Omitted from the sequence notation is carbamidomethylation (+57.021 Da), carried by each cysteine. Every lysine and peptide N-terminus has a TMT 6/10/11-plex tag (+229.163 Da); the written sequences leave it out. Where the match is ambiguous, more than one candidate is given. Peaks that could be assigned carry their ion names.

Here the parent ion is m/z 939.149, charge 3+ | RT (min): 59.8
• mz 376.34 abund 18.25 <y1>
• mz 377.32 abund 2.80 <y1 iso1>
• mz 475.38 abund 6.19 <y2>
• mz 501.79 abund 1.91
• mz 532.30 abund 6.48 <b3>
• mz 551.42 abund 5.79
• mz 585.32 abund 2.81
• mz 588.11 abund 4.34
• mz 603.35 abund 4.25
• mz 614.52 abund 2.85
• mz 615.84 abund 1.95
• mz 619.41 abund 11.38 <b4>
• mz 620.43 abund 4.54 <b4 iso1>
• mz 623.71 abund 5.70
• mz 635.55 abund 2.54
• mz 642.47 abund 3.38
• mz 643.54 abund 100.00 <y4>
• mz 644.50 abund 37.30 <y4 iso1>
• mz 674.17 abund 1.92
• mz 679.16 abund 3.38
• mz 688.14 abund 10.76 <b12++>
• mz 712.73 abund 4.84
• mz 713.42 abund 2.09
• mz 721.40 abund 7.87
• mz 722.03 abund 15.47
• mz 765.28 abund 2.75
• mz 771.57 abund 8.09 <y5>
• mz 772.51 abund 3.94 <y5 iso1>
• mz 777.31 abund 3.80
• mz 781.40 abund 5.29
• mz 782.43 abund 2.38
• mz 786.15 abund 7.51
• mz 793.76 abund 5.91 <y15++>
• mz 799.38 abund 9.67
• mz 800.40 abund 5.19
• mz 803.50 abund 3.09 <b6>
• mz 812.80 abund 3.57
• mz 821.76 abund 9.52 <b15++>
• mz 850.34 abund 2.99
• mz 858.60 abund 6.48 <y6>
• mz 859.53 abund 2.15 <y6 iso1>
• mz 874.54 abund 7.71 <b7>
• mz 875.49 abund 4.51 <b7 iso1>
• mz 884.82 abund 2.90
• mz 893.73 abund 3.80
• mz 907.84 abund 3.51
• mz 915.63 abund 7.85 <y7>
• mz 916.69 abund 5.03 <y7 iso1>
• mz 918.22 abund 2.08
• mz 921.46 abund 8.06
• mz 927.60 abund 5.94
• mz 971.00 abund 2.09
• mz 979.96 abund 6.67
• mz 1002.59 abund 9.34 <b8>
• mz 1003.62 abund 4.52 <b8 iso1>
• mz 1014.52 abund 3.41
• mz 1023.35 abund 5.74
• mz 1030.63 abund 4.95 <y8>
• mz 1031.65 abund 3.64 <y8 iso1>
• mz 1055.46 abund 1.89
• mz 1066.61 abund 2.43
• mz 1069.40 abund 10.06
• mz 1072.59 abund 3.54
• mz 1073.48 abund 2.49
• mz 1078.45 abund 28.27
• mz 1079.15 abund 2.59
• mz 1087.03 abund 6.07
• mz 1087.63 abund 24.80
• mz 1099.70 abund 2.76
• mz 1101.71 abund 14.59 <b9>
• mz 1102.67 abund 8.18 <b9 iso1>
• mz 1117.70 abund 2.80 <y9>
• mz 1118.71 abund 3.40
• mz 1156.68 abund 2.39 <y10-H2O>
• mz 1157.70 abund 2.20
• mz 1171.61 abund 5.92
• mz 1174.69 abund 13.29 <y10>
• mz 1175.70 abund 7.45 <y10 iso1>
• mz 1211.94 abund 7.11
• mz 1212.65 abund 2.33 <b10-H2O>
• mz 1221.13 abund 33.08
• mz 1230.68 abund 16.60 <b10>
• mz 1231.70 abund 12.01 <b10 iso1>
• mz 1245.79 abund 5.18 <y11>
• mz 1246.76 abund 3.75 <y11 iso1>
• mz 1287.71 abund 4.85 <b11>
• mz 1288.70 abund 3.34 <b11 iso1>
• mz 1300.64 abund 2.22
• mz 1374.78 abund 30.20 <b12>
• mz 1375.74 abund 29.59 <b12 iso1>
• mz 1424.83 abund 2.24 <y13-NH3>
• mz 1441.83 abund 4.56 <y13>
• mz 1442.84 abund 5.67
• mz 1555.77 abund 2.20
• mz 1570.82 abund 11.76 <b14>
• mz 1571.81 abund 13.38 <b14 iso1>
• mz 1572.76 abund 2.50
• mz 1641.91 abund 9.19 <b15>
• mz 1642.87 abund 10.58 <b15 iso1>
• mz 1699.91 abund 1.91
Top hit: ACASPSAQVEGSPVAGSDGSQPAVK
Probability: 99%
Modified residues: only the fixed ones | Calculated monoisotopic mass: 2814.4224 Da | Matched intensity: 61% | Bond coverage: 19 of 24 | Organism: Homo sapiens | Neutral mass: 2814.425 Da | Residues whose order the peaks leave open: A1-A3, P5-S6, P13-V14, P22-A23

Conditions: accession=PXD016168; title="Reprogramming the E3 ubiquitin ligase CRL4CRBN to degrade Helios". The material is from Homo sapiens. Proteins were cut into peptides with trypsin. Fragment spectra were generated by CID and measured on Orbitrap Fusion Lumos. Fragment masses are of low resolution, good to about 0.5 m/z.